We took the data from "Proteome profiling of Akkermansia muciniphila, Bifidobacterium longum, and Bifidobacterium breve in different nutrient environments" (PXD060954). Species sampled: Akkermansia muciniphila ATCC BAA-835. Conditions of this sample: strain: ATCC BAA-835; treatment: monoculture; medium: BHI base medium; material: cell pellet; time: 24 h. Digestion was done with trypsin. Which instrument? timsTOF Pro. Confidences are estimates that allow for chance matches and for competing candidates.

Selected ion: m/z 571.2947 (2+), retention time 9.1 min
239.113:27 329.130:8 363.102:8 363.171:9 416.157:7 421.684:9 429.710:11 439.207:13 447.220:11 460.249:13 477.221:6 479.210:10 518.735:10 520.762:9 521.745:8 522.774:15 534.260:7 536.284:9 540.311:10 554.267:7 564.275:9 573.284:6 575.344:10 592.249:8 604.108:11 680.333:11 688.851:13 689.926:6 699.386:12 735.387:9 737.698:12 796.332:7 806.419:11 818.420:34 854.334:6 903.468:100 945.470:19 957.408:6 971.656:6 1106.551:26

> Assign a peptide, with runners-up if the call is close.
THPAC(+57.02)SVTLR
Match confidence: 0.90

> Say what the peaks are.
903.47 y8+, 239.11 b2+, 806.42 y7+, 575.34 y5+, 520.76 y9++, 735.39 y6+, 416.16 int. PAC(+57.02)S

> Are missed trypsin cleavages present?
Missed cleavages: none.

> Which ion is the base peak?
m/z 903.468 is y8+: the last 8 residues (PACSVTLR), charge 1+.

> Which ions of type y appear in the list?
y5, y6, y7, y8 and y9.

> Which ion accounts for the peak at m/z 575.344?
You are looking at y5+ at m/z 575.344, which corresponds to the last 5 residues (SVTLR), charge 1+.